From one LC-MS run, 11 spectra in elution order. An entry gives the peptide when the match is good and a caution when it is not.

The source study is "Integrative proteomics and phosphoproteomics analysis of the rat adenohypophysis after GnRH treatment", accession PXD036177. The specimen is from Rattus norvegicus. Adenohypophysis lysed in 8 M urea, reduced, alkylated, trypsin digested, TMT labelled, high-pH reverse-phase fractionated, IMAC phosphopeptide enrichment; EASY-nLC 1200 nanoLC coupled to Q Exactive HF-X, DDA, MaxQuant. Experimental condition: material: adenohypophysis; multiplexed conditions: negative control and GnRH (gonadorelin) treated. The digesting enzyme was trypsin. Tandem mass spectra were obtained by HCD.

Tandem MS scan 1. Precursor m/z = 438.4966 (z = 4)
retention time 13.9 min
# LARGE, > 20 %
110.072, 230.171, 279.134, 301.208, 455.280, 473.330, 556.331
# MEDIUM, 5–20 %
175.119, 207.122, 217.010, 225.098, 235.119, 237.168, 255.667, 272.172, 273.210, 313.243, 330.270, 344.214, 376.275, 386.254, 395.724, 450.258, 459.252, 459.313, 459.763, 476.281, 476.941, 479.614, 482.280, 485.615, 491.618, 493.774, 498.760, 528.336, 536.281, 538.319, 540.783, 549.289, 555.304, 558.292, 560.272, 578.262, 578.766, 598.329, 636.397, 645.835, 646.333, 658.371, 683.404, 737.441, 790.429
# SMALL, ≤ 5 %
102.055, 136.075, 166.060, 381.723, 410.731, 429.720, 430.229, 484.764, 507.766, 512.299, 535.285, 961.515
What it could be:
- [TMT6plex]-APGTPHSHTK[TMT6plex]PY, probability 0.99
Mods: a TMT 6/10/11-plex tag on the N-terminus and a TMT 6/10/11-plex tag on K10
Matched intensity: 62%
From protein: Large ribosomal subunit protein eL18 (Rpl18, P12001)
Neutral mass: 1749.957 Da
Order not fixed by the main ion series: P2-G3, P5-H6, S7-H8, P11-Y12
Peak identities: y2 (279.134) | intact tag (230.171) | b3 (455.280) | b1 (301.208) | b4 (556.331) | immonium H (110.072) | int PH (235.119) | b10+++ (491.618) | y8++ (598.329) | b6++ (395.724) | int HS (225.098) | b9-H2O++ (549.289) | int SHTK[TMT6plex] (683.404) | b9++ (558.292) | b4-H2O (538.319) | int TK[TMT6plex] (459.313) | a1 (273.210) | y4 (737.441) | y3 (636.397) | a4 (528.336) | b6 (790.429) | b8-H2O++ (498.760) | int PH-CO (207.122) | y7-H2O++ (540.783) | b8++ (507.766) | b7-H2O++ (430.229) | immonium Y (136.075) | y6 (961.515)

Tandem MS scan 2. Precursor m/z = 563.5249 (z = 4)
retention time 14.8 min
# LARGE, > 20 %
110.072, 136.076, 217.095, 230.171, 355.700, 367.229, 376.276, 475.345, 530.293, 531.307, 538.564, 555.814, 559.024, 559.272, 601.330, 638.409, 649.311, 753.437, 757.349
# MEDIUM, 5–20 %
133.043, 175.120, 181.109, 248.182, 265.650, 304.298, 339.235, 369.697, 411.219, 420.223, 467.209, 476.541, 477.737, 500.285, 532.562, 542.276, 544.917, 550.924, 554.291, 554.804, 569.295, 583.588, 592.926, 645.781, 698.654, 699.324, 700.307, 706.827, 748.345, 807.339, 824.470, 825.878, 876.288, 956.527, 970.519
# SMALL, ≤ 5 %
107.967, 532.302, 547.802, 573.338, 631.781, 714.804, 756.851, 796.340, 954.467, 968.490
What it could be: unidentified
Neutral mass: 2250.070 Da

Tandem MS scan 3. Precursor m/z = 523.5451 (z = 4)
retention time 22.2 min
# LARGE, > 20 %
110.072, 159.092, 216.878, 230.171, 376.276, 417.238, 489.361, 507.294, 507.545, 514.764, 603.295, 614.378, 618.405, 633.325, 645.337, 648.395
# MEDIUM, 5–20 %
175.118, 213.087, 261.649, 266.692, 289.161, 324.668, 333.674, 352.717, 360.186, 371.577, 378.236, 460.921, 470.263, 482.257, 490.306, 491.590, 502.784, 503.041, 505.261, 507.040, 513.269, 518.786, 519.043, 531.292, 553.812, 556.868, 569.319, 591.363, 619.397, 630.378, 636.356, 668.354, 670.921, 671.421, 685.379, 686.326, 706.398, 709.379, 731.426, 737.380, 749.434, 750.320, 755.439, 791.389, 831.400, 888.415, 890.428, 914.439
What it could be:
- [TMT6plex]-DNSGM[Oxidation]IDK[TMT6plex]HELK[TMT6plex] isolated at M+1, probability 0.99
Mods: a TMT 6/10/11-plex tag on the N-terminus, oxidation on M5, a TMT 6/10/11-plex tag on K8 and a TMT 6/10/11-plex tag on K12
Matched intensity: 44%
Neutral mass: 2090.151 Da (M+1 peak)
Order not fixed by the main ion series: D1-G4
Peak identities: parent-CH4SO++++ 13C (507.545) | parent-CH4SO++++ (507.294) | y1 (376.276) | intact tag (230.171) | y2 (489.361) | immonium H (110.072) | y3 (618.405) | b4 (603.295) | y6++ (614.378) | y5+++ (371.577) | parent-NH3++++ (519.043) | y4++ (378.236) | b7-CH4SO (914.439) | y5++ (556.868) | y7++ 13C (671.421) | b8++ (668.354) | y7++ (670.921) | b9+++ (491.590) | parent-H2O++++ (518.786)

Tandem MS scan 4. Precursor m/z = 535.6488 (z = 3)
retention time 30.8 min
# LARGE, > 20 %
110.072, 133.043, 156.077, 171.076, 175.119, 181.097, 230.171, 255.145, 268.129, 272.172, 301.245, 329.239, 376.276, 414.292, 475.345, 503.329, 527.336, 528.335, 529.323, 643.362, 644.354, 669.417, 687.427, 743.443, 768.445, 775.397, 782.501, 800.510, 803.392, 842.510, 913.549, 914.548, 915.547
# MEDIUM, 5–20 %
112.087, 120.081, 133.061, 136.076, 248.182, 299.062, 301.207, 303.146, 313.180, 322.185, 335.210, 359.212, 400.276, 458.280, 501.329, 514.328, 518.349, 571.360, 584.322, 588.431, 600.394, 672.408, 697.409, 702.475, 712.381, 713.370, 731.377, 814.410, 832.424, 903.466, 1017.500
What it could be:
- [TMT6plex]-EVAN[Deamidated]STANLVK[TMT6plex], probability 0.80
Neutral mass: 1603.925 Da
Peak identities: y1 (376.276) | intact tag (230.171) | y2 (475.345) | b4 (644.354) | b3 (529.323) | b8 (1017.500) | b5 (731.377) | a3 (501.329) | b5-H2O (713.370) | y4 (702.475) | b6 (832.424) | y3 (588.431) | b6-H2O (814.410) | b1 (359.212) | b2 (458.280) | b7 (903.466)

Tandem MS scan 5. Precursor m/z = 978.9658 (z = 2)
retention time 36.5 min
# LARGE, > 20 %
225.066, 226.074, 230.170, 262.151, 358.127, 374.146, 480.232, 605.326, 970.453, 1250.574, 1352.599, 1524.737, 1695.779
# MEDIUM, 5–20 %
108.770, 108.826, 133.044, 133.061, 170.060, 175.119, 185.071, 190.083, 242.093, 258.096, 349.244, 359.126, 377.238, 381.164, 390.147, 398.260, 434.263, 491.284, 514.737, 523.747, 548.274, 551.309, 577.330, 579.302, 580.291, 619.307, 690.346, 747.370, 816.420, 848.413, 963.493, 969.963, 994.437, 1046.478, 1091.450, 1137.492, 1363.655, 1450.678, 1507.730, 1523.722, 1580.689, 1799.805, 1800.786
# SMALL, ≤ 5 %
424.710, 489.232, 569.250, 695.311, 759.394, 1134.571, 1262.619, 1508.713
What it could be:
- [TMT6plex]-FGGNPGGFGNQGGFGN[Deamidated]SR, probability 0.99
Mods: a TMT 6/10/11-plex tag on the N-terminus and deamidation on N16
Matched intensity: 40%
From protein: TAR DNA-binding protein 43 (Tardbp, A0A8I6GLU8)
Neutral mass: 1955.917 Da
Order not fixed by the main ion series: P5-G6, G9-N10, G12-F14, G15-N16
Peak identities: y2 (262.151) | b4 (605.326) | intact tag (230.170) | parent-NH3++ (970.453) | b16 (1695.779) | y14 (1352.599) | b1 (377.238) | a4 (577.330) | parent-H2O++ (969.963) | y17 (1580.689) | a1 (349.244) | y1 (175.119) | b7 (816.420) | b3 (491.284) | b8 (963.493) | b2 (434.263) | b14 (1523.722) | y10 (994.437) | b11 (1262.619) | b6 (759.394) | b10 (1134.571) | y7 (695.311)

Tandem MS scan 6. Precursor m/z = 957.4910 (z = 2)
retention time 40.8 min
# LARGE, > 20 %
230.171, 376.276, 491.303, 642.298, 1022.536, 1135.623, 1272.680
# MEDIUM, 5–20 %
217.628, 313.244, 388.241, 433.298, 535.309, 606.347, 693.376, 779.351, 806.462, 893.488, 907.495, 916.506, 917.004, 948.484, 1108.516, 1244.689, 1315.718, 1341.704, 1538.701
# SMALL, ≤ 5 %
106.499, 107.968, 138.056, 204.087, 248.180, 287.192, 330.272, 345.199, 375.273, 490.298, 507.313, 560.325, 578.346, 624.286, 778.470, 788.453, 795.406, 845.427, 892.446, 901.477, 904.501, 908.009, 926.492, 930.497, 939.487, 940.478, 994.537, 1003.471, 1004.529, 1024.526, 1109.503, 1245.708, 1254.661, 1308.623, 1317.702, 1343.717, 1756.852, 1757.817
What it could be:
- [TMT6plex]-GTFASLSELHC[Trioxidation]DK[TMT6plex], probability 0.90
Mods: a TMT 6/10/11-plex tag on the N-terminus, trioxidation on C11 and a TMT 6/10/11-plex tag on K13
Matched intensity: 77%
Neutral mass: 1912.967 Da
Order not fixed by the main ion series: none
Peak identities: y2 (491.303) | y1 (376.276) | y3 (642.298) | intact tag (230.171) | b9 (1135.623) | b8 (1022.536) | b10 (1272.680) | b6 (806.462) | b4 (606.347) | b5 (693.376) | y4 (779.351) | b3 (535.309) | b7 (893.488) | parent-H2O++ (948.484) | b2 (388.241) | b12 (1538.701) | y7 (1108.516) | a10 (1244.689) | y5 (892.446) | b8-H2O (1004.529) | y3-H2O (624.286) | a6 (778.470) | b1 (287.192) | a8 (994.537) | b6-H2O (788.453) | a3 (507.313) | y9 (1308.623) | b10-H2O (1254.661) | y6-H2O (1003.471)

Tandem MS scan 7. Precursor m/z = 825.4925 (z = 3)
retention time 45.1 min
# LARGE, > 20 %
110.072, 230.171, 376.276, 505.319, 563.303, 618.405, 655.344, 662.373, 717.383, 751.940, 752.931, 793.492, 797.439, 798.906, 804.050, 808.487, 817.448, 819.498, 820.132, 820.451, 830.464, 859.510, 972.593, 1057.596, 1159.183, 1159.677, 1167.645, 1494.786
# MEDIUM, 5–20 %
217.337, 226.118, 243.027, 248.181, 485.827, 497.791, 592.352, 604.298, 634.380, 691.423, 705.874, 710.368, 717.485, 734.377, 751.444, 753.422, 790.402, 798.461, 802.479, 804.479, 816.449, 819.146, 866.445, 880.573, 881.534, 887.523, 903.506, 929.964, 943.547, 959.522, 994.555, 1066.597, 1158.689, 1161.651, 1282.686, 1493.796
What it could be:
- [TMT6plex]-K[TMT6plex]GVNLPGAAVDLPAVSEK[TMT6plex], carrying a sodium ion in place of a proton (+21.982 Da) at an undetermined site, probability 0.40
Neutral mass: 2473.456 Da
Peak identities: b11++ (751.940) | intact tag (230.171) | y1 (376.276) | y6 (859.510) | y2 (505.319) | b12++ (808.487) | y7 (972.593) | y3 (592.352) | b5++ (485.827) | int PGA (226.118) | y4 (691.423)

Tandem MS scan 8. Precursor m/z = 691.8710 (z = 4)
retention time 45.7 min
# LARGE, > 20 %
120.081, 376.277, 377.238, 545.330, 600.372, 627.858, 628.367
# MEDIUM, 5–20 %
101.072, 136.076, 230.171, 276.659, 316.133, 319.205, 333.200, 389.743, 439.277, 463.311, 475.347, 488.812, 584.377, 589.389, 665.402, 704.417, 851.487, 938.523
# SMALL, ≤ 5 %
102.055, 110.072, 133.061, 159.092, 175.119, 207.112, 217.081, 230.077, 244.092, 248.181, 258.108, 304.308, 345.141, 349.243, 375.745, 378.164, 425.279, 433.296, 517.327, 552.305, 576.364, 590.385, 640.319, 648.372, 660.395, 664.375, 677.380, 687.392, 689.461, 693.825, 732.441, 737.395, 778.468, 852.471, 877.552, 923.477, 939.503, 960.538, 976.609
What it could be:
- [TMT6plex]-GAHGIIVVYDVTDQESFN[Deamidated]NVK[TMT6plex], probability 0.95
Mods: a TMT 6/10/11-plex tag on the N-terminus, deamidation on N18 and a TMT 6/10/11-plex tag on K21
Matched intensity: 43%
Neutral mass: 2763.455 Da
Order not fixed by the main ion series: G1-G4, Y9-D10, V11-E15
Peak identities: y1 (376.277) | b10++ (627.858) | immonium F (120.081) | y4 (704.417) | b6++ (389.743) | intact tag (230.171) | b7++ (439.277) | b5++ (333.200) | y2 (475.347) | b8++ (488.812) | y3 (589.389) | immonium Y (136.076) | y5 (851.487) | b4++ (276.659) | b5 (665.402) | y6 (938.523) | immonium Q (101.072) | b7 (877.552) | b6 (778.468) | b4 (552.305) | immonium E (102.055) | int TDQ (345.141) | y4-NH3 (687.392) | int VYD (378.164) | b8 (976.609) | immonium H (110.072)

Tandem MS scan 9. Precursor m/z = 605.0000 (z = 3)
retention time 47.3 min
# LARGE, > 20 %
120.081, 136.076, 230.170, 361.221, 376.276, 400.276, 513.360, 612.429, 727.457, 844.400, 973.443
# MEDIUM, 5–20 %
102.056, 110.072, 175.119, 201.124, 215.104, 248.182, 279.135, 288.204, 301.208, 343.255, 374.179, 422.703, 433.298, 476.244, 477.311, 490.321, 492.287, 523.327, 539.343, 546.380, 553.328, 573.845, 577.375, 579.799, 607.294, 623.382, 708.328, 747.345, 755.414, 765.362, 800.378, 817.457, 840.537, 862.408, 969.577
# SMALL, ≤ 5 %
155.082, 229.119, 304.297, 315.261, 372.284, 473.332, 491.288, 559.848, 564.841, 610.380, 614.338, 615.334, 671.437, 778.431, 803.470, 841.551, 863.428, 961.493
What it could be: not identified
Neutral mass: 1811.978 Da

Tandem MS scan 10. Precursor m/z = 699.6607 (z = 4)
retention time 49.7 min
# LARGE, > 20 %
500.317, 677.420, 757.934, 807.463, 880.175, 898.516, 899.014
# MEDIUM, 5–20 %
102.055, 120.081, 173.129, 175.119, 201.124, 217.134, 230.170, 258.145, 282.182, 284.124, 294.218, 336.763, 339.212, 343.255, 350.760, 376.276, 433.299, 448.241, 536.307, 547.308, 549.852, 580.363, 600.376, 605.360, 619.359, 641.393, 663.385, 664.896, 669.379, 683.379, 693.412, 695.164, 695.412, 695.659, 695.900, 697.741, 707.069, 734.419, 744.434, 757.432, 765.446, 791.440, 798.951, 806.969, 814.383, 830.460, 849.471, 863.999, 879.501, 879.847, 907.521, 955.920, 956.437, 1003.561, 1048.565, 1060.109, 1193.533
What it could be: none found
Neutral mass: 2794.614 Da

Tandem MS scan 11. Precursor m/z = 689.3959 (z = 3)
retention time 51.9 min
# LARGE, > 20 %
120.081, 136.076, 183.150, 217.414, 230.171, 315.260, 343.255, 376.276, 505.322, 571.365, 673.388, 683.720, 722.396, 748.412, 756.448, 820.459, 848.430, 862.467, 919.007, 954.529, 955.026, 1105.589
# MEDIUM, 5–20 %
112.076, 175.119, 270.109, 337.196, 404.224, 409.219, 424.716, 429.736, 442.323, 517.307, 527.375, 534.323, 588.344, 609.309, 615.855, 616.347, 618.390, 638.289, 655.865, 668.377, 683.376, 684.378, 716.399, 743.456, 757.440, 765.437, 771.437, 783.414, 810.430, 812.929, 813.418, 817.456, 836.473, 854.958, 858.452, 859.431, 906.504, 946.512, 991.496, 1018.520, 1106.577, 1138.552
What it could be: unassigned
Neutral mass: 2065.166 Da